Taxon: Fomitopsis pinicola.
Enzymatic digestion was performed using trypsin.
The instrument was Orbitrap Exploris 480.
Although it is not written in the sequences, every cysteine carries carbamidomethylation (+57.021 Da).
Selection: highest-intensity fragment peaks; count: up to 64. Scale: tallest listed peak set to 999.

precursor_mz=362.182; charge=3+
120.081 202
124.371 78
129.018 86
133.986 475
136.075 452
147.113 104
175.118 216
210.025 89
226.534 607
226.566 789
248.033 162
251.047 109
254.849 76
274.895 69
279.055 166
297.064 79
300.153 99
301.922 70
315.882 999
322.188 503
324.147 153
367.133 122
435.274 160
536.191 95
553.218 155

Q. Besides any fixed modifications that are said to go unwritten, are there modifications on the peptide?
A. No, nothing to report.

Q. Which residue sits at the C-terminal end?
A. R, that is, arginine.

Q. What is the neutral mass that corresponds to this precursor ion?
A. 1083.524 Da. Working: subtract the proton mass 1.00728 from the m/z, then multiply by 3.

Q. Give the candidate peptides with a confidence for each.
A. WHNDPLFR 0.99

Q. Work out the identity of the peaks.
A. imm(F) = 120.081 | y1 = 175.118 | y2 = 322.188 | b2 = 324.147 | y3 = 435.274 | b4-NH3 = 536.191 | b4 = 553.218

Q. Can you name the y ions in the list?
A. y1, y2 and y3.

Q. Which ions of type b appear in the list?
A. b2 and b4.